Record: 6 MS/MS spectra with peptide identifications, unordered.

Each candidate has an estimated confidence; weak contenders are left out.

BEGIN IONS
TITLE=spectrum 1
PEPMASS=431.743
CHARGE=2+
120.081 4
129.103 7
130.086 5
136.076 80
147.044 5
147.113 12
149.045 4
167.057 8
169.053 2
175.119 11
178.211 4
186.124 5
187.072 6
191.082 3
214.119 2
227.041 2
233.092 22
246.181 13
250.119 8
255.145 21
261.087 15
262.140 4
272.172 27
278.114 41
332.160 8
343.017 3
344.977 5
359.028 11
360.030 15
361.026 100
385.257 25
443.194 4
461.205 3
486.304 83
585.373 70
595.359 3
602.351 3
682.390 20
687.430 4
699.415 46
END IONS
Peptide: YNVTIPR (very strong)
Intensity explained: 64%
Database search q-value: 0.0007
Peak assignments: 486.30 -> y4+ | 136.08 -> immonium Y | 585.37 -> y5+ | 699.42 -> y6+ | 278.11 -> b2+ | 272.17 -> y2+ | 385.26 -> y3+ | 255.15 -> y2-NH3+ | 682.39 -> y6-NH3+ | 261.09 -> b2-NH3+ | 175.12 -> y1+ | 250.12 -> a2+ | 186.12 -> int. NV-CO | 461.21 -> b4-NH3+ | 214.12 -> int. NV

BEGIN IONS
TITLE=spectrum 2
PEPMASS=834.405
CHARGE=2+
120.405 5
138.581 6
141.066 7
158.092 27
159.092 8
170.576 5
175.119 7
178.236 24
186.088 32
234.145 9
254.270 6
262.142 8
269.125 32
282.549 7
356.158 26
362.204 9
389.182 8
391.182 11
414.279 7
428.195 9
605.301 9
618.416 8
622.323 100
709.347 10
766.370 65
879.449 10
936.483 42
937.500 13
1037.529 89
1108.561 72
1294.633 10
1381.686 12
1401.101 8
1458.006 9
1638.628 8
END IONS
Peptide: NATSWATGLGSPYQSK (very strong)
Intensity explained: 79%
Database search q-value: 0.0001
Peak assignments: 622.32 -> y5+ | 1037.53 -> y10+ | 1108.56 -> y11+ | 766.37 -> y7+ | 936.48 -> y9+ | 186.09 -> b2+ | 269.13 -> b3-H2O+ | 158.09 -> a2+ | 356.16 -> b4-H2O+ | 1381.69 -> y13+ | 1294.63 -> y12+ | 709.35 -> y6+ | 879.45 -> y8+ | 234.15 -> y2+ | 605.30 -> y5-NH3+ | 362.20 -> y3+ | 159.09 -> immonium W | 389.18 -> int. PYQ

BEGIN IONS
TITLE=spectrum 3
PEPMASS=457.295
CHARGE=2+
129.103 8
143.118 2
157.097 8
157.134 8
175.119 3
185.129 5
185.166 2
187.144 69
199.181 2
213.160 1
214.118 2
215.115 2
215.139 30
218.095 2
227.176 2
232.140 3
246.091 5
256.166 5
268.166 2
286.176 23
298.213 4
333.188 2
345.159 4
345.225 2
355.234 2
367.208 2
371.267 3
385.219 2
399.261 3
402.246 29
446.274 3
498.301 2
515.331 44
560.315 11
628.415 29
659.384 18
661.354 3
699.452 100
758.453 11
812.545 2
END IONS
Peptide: TLAILGLGR (very strong)
Intensity explained: 80%
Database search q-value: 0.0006
Peak assignments: 699.45 -> y7+ | 187.14 -> a2+ | 515.33 -> y5+ | 215.14 -> b2+ | 402.25 -> y4+ | 628.42 -> y6+ | 286.18 -> b3+ | 157.13 -> int. LA-CO | 185.13 -> int. LA | 298.21 -> int. LAI | 175.12 -> y1+ | 399.26 -> b4+ | 232.14 -> y2+ | 371.27 -> a4+ | 385.22 -> y4-NH3+ | 199.18 -> int. IL-CO | 227.18 -> int. IL | 355.23 -> int. AILG | 215.12 -> y2-NH3+ | 498.30 -> y5-NH3+ | 268.17 -> b3-H2O+ | 345.23 -> y3+

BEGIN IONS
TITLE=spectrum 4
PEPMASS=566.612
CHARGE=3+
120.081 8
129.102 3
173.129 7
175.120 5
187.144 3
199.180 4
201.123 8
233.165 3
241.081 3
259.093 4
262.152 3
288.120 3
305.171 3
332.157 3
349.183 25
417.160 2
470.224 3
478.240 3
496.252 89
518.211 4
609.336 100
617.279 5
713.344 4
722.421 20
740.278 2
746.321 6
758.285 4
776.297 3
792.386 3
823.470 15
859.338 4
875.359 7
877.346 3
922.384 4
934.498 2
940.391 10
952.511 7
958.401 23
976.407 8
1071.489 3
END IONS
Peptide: VTTGEEEETIIFSSR (very strong)
Intensity explained: 87%
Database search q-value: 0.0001
Peak assignments: 609.34 -> y5+ | 496.25 -> y4+ | 349.18 -> y3+ | 958.40 -> b9-H2O+ | 722.42 -> y6+ | 823.47 -> y7+ | 201.12 -> b2+ | 976.41 -> b9+ | 120.08 -> immonium F | 173.13 -> a2+ | 952.51 -> y8+ | 875.36 -> b8+ | 746.32 -> b7+ | 175.12 -> y1+ | 617.28 -> b6+ | 259.09 -> int. EE | 332.16 -> y3-NH3+ | 262.15 -> y2+ | 1071.49 -> b10-H2O+ | 478.24 -> y4-H2O+ | 241.08 -> int. EE-H2O | 305.17 -> y5++ | 288.12 -> int. TGE | 470.22 -> b5-H2O+ | 934.50 -> y8-H2O+ | 417.16 -> int. TGEE

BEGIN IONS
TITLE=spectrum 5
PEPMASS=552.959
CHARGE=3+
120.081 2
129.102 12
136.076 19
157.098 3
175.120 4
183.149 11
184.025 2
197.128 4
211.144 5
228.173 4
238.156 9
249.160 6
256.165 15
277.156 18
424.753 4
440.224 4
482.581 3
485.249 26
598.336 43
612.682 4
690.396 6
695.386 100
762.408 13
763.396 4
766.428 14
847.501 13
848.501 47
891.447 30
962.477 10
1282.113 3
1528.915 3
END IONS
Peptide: KLLEDYEAPLYFR (very strong)
Intensity explained: 68%
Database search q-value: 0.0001
Peak assignments: 695.39 -> y5+ | 598.34 -> y4+ | 891.45 -> b7+ | 485.25 -> y3+ | 136.08 -> immonium Y | 277.16 -> int. LY | 766.43 -> y6+ | 762.41 -> b6+ | 183.15 -> int. PL-CO | 962.48 -> b8+ | 249.16 -> int. LY-CO | 211.14 -> int. PL | 175.12 -> y1+ | 120.08 -> immonium F

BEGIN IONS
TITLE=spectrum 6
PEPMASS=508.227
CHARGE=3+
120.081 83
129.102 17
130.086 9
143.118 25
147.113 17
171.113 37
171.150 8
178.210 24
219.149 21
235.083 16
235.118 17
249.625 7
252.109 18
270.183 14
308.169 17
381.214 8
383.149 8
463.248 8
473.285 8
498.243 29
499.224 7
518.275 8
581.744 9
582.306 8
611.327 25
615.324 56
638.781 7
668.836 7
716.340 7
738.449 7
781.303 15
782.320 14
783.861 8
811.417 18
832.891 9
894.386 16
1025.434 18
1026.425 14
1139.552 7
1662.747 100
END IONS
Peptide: FVNHMLDC[+57.0215]ETEK (strong)
Intensity explained: 33%
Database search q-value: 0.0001
Peak assignments: 120.08 -> immonium F | 498.24 -> b4+ | 219.15 -> a2+ | 1025.43 -> y8+ | 147.11 -> y1+ | 129.10 -> y1-H2O+ | 894.39 -> y7+ | 781.30 -> y6+ | 130.09 -> y1-NH3+ | 581.74 -> y9++ | 383.15 -> int. NHM | 249.63 -> b4++

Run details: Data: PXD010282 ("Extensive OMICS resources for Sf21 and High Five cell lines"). Organisms in this study: Spodoptera frugiperda and Trichoplusia ni. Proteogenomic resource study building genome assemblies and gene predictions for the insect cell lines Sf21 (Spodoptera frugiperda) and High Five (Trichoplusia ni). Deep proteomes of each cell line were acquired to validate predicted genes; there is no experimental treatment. Proteins were digested with trypsin. Fragment peaks have been charge-reduced to 1+ wherever their charge could be determined.